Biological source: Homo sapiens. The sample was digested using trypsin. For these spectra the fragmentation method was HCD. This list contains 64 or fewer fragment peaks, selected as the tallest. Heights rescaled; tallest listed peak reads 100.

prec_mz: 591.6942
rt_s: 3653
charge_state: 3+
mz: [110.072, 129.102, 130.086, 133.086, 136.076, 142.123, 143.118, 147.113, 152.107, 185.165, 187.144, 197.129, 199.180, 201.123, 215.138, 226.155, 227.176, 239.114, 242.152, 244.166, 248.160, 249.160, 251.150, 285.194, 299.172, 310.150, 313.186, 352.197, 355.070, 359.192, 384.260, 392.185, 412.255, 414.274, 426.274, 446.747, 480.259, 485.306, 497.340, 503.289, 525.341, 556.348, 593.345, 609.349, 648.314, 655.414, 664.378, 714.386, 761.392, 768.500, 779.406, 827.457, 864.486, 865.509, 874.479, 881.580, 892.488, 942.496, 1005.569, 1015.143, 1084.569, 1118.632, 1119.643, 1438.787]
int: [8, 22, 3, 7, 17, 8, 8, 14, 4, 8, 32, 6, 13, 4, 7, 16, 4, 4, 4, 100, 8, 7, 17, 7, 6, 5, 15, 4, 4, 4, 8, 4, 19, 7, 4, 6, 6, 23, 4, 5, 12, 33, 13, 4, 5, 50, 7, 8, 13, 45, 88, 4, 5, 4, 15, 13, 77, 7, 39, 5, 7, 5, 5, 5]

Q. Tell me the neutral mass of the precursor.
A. The neutral mass is 1772.061 Da, from (m/z − 1.00728) × 3.

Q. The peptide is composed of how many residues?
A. Residue count: 17.

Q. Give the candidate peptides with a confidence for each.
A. IHTQLADIIIVAAGIPK
Conf.: very high, 99%
Alternative assignments: none close

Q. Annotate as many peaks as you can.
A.
immonium H: 110.072
y1-H2O: 129.102
y1-NH3: 130.086
y1: 147.113
internal II-CO: 199.180
y2-H2O: 226.155
internal II: 227.176
internal HT: 239.114
internal QL: 242.152
y2: 244.166
b2: 251.150
internal VAAG: 299.172
internal QLA: 313.186
b3: 352.197
y4: 414.274
b8++: 446.747
b4: 480.259
y5: 485.306
b9++: 503.289
y6: 556.348
b5: 593.345
y7: 655.414
b6: 664.378
b7-H2O: 761.392
y8: 768.500
b7: 779.406
b8-H2O: 874.479
y9: 881.580
b8: 892.488
b9: 1005.569

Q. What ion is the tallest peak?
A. Identity of m/z 244.166: y2 - the last 2 residues (PK), charge 1+.

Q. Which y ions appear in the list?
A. y1, y2, y4, y5, y6, y7, y8 and y9.

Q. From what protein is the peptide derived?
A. Bifunctional methylenetetrahydrofolate dehydrogenase/cyclohydrolase 2, mitochondrial (MTHFD2L, Q9H903), residues 256 to 272.

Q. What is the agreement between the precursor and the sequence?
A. The m/z calculates to 591.6926, so the error is +2.7 ppm.